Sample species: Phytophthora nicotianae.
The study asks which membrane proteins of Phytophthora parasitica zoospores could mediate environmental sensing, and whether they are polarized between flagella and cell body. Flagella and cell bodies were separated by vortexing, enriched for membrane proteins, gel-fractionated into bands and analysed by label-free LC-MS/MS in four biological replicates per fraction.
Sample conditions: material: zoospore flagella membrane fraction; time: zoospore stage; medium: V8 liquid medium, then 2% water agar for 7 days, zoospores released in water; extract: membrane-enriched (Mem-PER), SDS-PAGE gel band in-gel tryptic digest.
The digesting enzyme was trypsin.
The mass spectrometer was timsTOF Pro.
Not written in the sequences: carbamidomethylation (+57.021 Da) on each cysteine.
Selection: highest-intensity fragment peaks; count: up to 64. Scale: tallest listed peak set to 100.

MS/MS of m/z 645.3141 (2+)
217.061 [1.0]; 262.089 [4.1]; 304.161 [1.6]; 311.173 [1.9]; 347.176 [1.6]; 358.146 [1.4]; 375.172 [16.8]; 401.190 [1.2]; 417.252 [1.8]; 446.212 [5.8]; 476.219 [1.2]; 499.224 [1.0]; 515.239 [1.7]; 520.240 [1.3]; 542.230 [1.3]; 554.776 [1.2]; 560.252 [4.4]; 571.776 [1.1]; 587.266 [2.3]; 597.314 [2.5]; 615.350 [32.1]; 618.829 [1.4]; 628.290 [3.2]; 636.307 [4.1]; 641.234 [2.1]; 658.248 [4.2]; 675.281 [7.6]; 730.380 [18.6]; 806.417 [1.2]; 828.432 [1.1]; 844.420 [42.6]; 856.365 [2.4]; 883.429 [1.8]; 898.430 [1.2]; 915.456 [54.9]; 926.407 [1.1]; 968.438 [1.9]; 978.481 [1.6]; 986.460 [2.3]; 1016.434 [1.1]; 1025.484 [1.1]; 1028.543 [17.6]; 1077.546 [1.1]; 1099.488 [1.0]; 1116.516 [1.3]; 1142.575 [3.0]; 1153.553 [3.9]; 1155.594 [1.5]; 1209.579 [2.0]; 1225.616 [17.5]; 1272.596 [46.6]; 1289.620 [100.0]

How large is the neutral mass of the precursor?
1288.614 Da, obtained as 2 × (m/z − 1.00728).

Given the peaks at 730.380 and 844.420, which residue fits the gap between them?
Spacing 114.040 -> asparagine (N), residue mass 114.043.

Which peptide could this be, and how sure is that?
M[Oxidation]NLANDPTIER, probability 0.99

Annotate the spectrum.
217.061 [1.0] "?"; 262.089 [4.1] "b2"; 304.161 [1.6] "y2"; 311.173 [1.9] "b3-64"; 347.176 [1.6] "a3"; 358.146 [1.4] "b3-17"; 375.172 [16.8] "b3"; 401.190 [1.2] "?"; 417.252 [1.8] "y3"; 446.212 [5.8] "b4"; 476.219 [1.2] "?"; 499.224 [1.0] "?"; 515.239 [1.7] "?"; 520.240 [1.3] "?"; 542.230 [1.3] "?"; 554.776 [1.2] "?"; 560.252 [4.4] "b5"; 571.776 [1.1] "?"; 587.266 [2.3] "?"; 597.314 [2.5] "?"; 615.350 [32.1] "y5"; 618.829 [1.4] "?"; 628.290 [3.2] "?"; 636.307 [4.1] "p-18^2"; 641.234 [2.1] "?"; 658.248 [4.2] "b6-17"; 675.281 [7.6] "b6"; 730.380 [18.6] "y6"; 806.417 [1.2] "?"; 828.432 [1.1] "?"; 844.420 [42.6] "y7"; 856.365 [2.4] "b8-17"; 883.429 [1.8] "?"; 898.430 [1.2] "y8-17"; 915.456 [54.9] "y8"; 926.407 [1.1] "?"; 968.438 [1.9] "b9-18"; 978.481 [1.6] "?"; 986.460 [2.3] "b9"; 1016.434 [1.1] "?"; 1025.484 [1.1] "?"; 1028.543 [17.6] "y9"; 1077.546 [1.1] "?"; 1099.488 [1.0] "?"; 1116.516 [1.3] "?"; 1142.575 [3.0] "y10"; 1153.553 [3.9] "?"; 1155.594 [1.5] "?"; 1209.579 [2.0] "?"; 1225.616 [17.5] "?"; 1272.596 [46.6] "?"; 1289.620 [100.0] "p"

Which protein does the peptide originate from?
Vacuolar proton pump subunit B (L916_09363, W2J0F8), residues 240 to 250; number of other genes with the same peptide: 1.

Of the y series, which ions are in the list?
y2, y3, y5, y6, y7, y8, y9 and y10.